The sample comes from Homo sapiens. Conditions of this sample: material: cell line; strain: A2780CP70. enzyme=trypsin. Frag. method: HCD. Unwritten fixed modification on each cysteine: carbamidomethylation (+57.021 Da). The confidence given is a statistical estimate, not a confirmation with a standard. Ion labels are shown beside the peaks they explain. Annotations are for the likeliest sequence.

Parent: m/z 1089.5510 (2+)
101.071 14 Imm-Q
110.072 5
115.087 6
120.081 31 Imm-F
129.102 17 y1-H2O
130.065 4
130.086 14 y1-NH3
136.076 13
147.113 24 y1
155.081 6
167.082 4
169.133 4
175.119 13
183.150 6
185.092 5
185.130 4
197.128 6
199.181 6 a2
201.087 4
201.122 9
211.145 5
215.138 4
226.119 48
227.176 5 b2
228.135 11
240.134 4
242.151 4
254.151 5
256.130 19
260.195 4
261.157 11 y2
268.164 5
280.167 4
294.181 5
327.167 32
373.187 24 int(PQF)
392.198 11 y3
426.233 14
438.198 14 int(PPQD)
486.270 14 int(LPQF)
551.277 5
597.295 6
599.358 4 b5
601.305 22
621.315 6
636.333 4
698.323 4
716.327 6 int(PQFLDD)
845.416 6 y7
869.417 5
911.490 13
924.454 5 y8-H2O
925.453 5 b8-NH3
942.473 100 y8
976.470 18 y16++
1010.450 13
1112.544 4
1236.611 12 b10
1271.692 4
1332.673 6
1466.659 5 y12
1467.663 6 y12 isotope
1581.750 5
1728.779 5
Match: ILPQFLDDFFPPQDIMNK - 0.90
Mods: none | Monoisotopic mass: 2177.0867 Da | Intensity explained: 50% | Bonds covered: 8 of 17 | Taxon: Homo sapiens | Residues whose order the peaks leave open: P3-F5, D7-F10, P12-I15